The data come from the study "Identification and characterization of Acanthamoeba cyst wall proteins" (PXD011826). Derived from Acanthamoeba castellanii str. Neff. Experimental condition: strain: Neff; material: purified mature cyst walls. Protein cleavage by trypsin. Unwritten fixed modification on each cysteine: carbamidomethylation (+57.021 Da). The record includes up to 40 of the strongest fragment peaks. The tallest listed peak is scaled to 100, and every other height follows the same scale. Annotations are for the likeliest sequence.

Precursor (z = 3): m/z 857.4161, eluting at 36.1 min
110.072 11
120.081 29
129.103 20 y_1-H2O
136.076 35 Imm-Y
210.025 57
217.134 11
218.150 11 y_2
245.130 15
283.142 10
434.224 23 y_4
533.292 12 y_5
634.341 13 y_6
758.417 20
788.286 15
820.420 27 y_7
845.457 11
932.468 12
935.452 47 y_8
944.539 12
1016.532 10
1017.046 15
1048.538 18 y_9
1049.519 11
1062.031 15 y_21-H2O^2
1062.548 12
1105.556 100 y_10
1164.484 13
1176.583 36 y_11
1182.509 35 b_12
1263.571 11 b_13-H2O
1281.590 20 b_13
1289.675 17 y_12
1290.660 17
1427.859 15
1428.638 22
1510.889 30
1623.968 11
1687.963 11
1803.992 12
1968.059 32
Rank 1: VLGCTGSGTYEGVIAGIDWTVTDAK, 90%
Share of listed intensity explained: 51%
Bond coverage: 11 of 24